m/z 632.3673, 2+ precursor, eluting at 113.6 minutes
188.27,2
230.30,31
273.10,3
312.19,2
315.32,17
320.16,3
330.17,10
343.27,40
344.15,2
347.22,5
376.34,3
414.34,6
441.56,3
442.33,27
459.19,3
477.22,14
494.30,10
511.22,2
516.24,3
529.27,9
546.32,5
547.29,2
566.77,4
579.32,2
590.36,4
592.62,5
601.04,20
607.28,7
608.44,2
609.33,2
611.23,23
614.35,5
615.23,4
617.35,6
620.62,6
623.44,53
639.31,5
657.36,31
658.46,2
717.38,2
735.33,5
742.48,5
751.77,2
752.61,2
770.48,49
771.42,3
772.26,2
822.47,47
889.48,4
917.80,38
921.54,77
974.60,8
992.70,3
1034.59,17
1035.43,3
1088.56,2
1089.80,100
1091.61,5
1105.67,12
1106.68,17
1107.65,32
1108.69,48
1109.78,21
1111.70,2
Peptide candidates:
- [+229.1629]-LVSQLFGDR (prob. 0.99)
Modified residues: a TMT 6/10/11-plex tag on the N-terminus
Chemical formula: C54[13C]4H95N14[15N]O16
Theoretical neutral mass: 1262.7186 Da
Labelled peaks: {"y3": 347.22, "y4": 494.30, "y5": 607.28, "y6": 735.33, "y7": 822.47, "y8": 921.54, "b1": 343.27, "b2": 442.33, "b3": 529.27, "b4": 657.36, "b5": 770.48, "b7": 974.60, "b8": 1089.80, "y2-NH3": 273.10, "y3-NH3": 330.17, "y4-NH3": 477.22, "y5-NH3": 590.36, "y6-H2O": 717.38, "a1": 315.32, "a2": 414.34, "a5": 742.48, "p-H2O++": 623.44, "y5 13C": 608.44, "b4 13C": 658.46, "b5 13C": 771.42}

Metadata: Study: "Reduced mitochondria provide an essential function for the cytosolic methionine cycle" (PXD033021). The sample material stems from Paratrimastix pyriformis. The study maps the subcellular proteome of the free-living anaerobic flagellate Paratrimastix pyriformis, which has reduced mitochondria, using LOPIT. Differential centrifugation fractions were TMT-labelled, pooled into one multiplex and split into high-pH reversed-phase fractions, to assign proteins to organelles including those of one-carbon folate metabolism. Peptides were generated by digestion with trypsin. Fragment spectra were generated by CID and measured on Orbitrap Fusion. Fragment m/z values are accurate only to about 0.5.